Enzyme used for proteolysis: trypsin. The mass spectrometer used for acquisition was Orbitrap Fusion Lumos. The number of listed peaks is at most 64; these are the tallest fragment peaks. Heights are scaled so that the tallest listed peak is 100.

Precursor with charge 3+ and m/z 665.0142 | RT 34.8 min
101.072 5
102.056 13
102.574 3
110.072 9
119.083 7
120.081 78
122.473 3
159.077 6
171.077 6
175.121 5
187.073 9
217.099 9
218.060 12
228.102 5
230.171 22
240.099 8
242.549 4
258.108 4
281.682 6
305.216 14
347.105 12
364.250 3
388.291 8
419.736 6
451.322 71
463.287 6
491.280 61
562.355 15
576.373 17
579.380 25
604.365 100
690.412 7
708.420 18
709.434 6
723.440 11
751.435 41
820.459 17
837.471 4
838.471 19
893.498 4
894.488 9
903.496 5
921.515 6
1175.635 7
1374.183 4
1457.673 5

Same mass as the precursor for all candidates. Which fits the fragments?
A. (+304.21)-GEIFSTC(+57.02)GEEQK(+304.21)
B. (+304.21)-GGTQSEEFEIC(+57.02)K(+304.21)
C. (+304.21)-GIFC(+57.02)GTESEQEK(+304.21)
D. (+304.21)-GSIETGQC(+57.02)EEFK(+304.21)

(+304.21)-GEIFSTC(+57.02)GEEQK(+304.21), labeled A.

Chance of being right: 0.99
Fragment matches: 101.072 [imm(Q)]; 102.056 [imm(E)]; 120.081 [imm(F)]; 159.077 [internal GE-CO]; 187.073 [internal GE]; 218.060 [internal C(+57.02)G]; 240.099 [internal EQ-H2O]; 258.108 [internal EQ]; 281.682 [y2-NH3++]; 305.216 [whole tag]; 347.105 [internal C(+57.02)GE]; 451.322 [y1]; 463.287 [a2]; 491.280 [b2]; 562.355 [y2-NH3]; 576.373 [a3]; 579.380 [y2]; 604.365 [b3]; 690.412 [y3-H2O]; 708.420 [y3]; 723.440 [a4]; 751.435 [b4]; 820.459 [b5-H2O]; 837.471 [y4]; 838.471 [b5]; 894.488 [y5]